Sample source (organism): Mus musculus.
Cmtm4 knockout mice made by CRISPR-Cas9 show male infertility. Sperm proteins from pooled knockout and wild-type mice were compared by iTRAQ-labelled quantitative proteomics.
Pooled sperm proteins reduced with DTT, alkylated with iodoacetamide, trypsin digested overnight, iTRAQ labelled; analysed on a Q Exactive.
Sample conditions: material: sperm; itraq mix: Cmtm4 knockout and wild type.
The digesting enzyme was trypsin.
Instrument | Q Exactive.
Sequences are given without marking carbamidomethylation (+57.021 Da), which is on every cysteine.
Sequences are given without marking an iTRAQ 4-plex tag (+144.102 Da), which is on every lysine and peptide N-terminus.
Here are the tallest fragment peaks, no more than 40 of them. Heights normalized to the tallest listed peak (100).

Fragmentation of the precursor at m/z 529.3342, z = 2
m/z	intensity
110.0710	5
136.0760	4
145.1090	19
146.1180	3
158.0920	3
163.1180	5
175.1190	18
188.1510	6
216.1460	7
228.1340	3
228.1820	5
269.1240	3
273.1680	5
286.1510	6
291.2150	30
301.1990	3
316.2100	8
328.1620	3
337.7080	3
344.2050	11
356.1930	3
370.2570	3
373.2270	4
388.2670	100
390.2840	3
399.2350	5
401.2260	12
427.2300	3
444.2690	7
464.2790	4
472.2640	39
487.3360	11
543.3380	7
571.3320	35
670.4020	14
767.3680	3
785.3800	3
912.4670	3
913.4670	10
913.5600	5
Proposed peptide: AGAGAVVPK (0.99)
Modifications: only the fixed ones | Elemental formula: C42[13C]6H84N12[15N]2O12 | Monoisotopic mass: 1056.6535 Da | Mass error: +0.3 ppm | Explained intensity: 74% | Backbone bonds with an ion: 8 of 8 | Protein: NADH dehydrogenase [ubiquinone] iron-sulfur protein 7, mitochondrial (Ndufs7, Q9DC70) | Protein positions: 54-62
What each peak is: {"291.22": "y(1)", "388.27": "y(2)", "487.34": "y(3)", "216.15": "b(1)", "273.17": "b(2)", "344.21": "b(3)", "401.23": "b(4)", "472.26": "b(5)", "571.33": "b(6)", "670.40": "b(7)", "370.26": "y(2)-H2O", "188.15": "a(1)", "316.21": "a(3)", "444.27": "a(5)", "543.34": "a(6)", "228.13": "internal GAV", "145.11": "cleaved tag"}